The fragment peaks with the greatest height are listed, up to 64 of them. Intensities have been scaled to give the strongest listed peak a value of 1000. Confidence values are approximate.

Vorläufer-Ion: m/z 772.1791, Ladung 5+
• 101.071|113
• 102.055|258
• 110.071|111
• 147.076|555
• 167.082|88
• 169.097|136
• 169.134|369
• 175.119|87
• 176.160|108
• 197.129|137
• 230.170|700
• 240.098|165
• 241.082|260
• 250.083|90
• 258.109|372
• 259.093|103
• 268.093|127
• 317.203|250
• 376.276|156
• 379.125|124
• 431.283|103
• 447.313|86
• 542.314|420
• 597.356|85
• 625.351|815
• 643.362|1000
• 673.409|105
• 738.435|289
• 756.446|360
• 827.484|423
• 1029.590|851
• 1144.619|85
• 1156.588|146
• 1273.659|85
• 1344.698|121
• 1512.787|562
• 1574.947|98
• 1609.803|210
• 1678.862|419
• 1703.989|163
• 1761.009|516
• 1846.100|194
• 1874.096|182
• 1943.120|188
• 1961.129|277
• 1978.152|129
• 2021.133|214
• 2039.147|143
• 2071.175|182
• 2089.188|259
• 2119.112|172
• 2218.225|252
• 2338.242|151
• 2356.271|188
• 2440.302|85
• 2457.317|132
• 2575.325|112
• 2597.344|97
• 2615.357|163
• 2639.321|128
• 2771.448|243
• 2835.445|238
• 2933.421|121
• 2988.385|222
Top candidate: [TMT6plex]-SPQTLAPVGEDAM[Oxidation]K[TMT6plex]T[Phospho]PS[Phospho]PAAEDAREPEAK[TMT6plex], probability 99%
Molecular formula: C150[13C]12H267N38[15N]3O60P2S | Theoretical neutral mass: 3855.8612 Da | Explained intensity: 46% | Cleavages seen: 13 of 28 | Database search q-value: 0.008 | From protein: Symplekin (SYMPK, Q92797) | Position in protein: 1243-1271 | Species: Homo sapiens
Ions assigned: 101.071 immonium Q; 102.055 immonium E; 230.170 whole tag; 317.203 b1; 376.276 y1; 447.313 y2; 542.314 b3; 625.351 b4-H2O; 643.362 b4; 673.409 y4; 738.435 b5-H2O; 756.446 b5; 827.484 b6; 1029.590 y7; 1144.619 y8; 1273.659 y9; 1344.698 y10; 1512.787 y12; 1678.862 y14-H3PO4

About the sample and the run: The biological material was derived from Homo sapiens. Sample details: strain: SPC2 induced pluripotent stem cell line; material: iPSC-derived alveolar epithelial type 2 cells; time: day 113 of differentiation; medium: CK+DCI medium, 3D Matrigel alveolospheres. enzyme=trypsin. The instrument was Q Exactive HF-X. Fragment m/z values are singly charged equivalents where a charge could be assigned, and as recorded otherwise.